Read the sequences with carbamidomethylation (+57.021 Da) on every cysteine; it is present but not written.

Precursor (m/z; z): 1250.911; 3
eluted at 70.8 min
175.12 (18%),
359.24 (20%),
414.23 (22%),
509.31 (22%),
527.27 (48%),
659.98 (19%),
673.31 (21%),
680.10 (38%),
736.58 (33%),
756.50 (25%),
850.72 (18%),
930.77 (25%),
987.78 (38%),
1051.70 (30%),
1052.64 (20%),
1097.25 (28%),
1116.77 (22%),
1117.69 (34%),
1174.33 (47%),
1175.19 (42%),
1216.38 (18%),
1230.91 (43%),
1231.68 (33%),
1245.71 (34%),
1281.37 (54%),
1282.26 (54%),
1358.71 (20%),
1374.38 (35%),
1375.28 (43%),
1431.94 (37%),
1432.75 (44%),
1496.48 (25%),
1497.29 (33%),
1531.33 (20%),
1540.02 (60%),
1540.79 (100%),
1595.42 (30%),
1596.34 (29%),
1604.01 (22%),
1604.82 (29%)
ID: ATDGSLQSEDWTLNMEICDIINETEEGPKDAIR
Match confidence: near certain, 99%
Theoretical neutral mass: 3749.7037 Da; Backbone bonds with an ion: 17 of 32; Protein match: TOM1-like protein 2 (Tom1l2, Q5SRX1); Residues: 20-52; Precursor neutral mass: 3749.711 Da
Explained peaks:
* 175.12 = y1
* 359.24 = y3
* 414.23 = b5-H2O
* 527.27 = b6-H2O
* 673.31 = b7
* 680.10 = y12^2
* 736.58 = y13^2
* 756.50 = y7
* 850.72 = y15^2
* 930.77 = y16^2
* 1051.70 = y18^2
* 1116.77 = y19^2
* 1174.33 = y20^2
* 1230.91 = y21^2
* 1281.37 = y22^2
* 1358.71 = y12
* 1374.38 = y23^2
* 1431.94 = y24^2
* 1496.48 = y25^2
* 1540.02 = y26^2
* 1604.01 = y27^2

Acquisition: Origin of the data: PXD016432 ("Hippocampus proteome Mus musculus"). Sampled organism(s): Mus musculus. Enzymatic digestion was performed using trypsin. Instrument: Orbitrap Fusion ETD, HCD. Fragment tolerance: 0.5 m/z.